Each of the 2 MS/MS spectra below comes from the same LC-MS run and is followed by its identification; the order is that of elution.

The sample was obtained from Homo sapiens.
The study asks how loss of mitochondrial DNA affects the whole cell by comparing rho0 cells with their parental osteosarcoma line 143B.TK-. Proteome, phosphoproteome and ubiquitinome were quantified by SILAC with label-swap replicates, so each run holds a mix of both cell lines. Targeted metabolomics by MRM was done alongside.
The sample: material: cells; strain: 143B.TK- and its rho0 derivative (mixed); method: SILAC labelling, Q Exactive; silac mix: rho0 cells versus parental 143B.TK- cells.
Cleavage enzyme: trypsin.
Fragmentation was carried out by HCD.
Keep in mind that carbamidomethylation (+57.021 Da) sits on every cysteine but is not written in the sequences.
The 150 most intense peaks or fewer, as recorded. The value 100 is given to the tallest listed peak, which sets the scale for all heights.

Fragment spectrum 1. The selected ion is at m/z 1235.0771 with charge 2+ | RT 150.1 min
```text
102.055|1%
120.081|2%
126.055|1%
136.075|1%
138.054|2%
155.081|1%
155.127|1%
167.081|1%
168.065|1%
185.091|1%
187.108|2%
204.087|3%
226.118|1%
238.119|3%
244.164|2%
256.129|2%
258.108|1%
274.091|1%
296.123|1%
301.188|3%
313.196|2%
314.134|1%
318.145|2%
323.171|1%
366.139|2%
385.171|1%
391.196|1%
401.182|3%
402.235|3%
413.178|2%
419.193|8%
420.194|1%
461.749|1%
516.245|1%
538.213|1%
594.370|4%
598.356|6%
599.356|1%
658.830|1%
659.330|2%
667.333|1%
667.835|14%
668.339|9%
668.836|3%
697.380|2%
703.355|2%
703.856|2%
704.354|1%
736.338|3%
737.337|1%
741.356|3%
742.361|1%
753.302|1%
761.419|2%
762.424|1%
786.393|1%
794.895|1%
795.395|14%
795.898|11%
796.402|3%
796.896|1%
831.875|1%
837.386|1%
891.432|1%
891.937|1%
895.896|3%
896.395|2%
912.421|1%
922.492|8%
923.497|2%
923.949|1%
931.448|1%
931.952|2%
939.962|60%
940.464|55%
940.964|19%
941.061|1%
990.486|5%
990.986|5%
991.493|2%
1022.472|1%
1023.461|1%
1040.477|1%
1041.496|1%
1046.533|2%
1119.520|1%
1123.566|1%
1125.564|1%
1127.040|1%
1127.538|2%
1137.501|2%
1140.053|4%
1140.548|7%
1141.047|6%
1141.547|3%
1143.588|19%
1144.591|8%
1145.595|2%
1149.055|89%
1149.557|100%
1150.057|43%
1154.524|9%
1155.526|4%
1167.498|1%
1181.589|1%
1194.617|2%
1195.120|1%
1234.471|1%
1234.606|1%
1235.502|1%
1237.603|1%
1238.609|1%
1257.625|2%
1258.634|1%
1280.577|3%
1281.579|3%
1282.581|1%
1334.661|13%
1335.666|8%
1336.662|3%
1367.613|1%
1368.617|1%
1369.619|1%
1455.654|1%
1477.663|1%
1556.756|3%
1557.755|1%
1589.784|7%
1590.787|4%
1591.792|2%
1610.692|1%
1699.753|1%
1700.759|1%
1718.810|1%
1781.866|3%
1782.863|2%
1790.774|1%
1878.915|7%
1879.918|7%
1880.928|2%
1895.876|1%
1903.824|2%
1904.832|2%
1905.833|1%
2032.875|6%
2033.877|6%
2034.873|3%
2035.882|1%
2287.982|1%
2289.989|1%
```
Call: (+43.01)-EPGYTPPGAGNQNPPGMYPVTGPK
Probability correct: 99%
Explained peaks: 102.055 is immonium E; 136.075 is immonium Y; 155.081 is int PG; 226.118 is int PGA; 238.119 is int TGP-H2O; 244.164 is y2; 256.129 is int TGP; 301.188 is y3; 318.145 is int PGY; 323.171 is int PPGA; 402.235 is y4; 419.193 is int PGYT; 420.194 is int PGYT+i; 516.245 is int PGYTP; 598.356 is y6; 599.356 is y6+i; 761.419 is y7; 762.424 is y7+i; 891.432 is y18²⁺; 891.937 is y18²⁺+i; 931.448 is y19-NH3²⁺; 931.952 is y19-NH3²⁺+i; 939.962 is y19²⁺; 940.464 is y19²⁺+i; 940.964 is y19²⁺+2i; 990.486 is y20²⁺; 990.986 is y20²⁺+i; 991.493 is y20²⁺+2i; 1046.533 is y10; 1140.053 is y23-H2O²⁺; 1140.548 is y23-NH3²⁺; 1141.047 is y23-NH3²⁺+i; 1141.547 is y23-NH3²⁺+2i; 1143.588 is y11; 1144.591 is y11+i; 1145.595 is y11+2i; 1149.055 is y23²⁺; 1149.557 is y23²⁺+i; 1150.057 is y23²⁺+2i; 1257.625 is y12; 1258.634 is y12+i; 1556.756 is y15; 1557.755 is y15+i; 1781.866 is y18; 1782.863 is y18+i; 1878.915 is y19; 1879.918 is y19+i; 1880.928 is y19+2i

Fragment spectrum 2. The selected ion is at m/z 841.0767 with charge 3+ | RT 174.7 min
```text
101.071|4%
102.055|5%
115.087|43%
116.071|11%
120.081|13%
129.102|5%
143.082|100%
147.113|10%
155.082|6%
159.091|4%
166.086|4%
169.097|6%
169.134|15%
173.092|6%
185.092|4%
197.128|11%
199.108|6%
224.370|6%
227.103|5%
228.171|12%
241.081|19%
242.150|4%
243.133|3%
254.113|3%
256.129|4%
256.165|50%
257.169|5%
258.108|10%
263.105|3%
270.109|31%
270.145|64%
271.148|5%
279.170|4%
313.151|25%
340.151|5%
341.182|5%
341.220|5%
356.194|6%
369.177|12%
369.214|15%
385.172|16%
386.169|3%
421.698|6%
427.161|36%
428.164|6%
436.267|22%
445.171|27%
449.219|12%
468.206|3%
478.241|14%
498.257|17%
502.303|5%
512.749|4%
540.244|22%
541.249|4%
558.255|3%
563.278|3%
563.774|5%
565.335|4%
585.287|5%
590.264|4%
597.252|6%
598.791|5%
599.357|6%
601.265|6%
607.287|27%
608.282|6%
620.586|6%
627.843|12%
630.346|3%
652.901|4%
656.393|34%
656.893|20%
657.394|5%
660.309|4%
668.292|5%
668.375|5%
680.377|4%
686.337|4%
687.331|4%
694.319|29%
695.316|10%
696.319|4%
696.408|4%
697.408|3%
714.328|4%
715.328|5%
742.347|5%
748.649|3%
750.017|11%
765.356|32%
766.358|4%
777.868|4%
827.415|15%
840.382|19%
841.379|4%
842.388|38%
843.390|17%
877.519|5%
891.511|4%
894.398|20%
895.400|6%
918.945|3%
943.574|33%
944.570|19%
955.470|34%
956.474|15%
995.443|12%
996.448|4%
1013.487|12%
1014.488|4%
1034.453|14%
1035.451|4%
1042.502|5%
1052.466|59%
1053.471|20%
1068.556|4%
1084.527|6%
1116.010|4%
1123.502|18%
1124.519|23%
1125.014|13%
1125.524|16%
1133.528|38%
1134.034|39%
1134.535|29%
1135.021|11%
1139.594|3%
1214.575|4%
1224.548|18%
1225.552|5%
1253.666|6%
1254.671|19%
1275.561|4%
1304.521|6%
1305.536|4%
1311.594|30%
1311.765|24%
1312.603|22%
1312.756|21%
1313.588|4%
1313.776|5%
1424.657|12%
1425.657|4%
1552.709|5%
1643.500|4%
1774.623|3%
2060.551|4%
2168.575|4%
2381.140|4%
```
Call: (+43.01)-VIPATDLSEQISTAGTEASGTGNMK
Probability correct: 99%
Explained peaks: 101.071 is immonium Q; 102.055 is immonium E; 115.087 is a1; 129.102 is y1-H2O; 143.082 is b1; 147.113 is y1; 155.082 is int AT-H2O; 169.097 is int PA; 173.092 is int AT; 228.171 is a2; 242.150 is int QI; 256.165 is b2; 257.169 is b2+i; 258.108 is int EQ; 270.145 is int PAT; 271.148 is int PAT+i; 385.172 is int PATD; 449.219 is y4; 498.257 is int PATDL; 585.287 is int PATDLS; 590.264 is y6-NH3; 607.287 is y6; 694.319 is y7; 695.316 is y7+i; 696.319 is y7+2i; 765.356 is y8; 766.358 is y8+i; 894.398 is y9; 895.400 is y9+i; 995.443 is y10; 996.448 is y10+i; 1034.453 is y11-H2O; 1035.451 is y11-H2O+i; 1052.466 is y11; 1053.471 is y11+i; 1123.502 is y12; 1124.519 is y23-H2O²⁺; 1125.014 is y23-H2O²⁺+i; 1125.524 is y23-H2O²⁺+2i; 1133.528 is y23²⁺; 1134.034 is y23²⁺+i; 1134.535 is y23²⁺+2i; 1224.548 is y13; 1225.552 is y13+i; 1311.594 is y14; 1312.603 is y14+i; 1424.657 is y15; 1425.657 is y15+i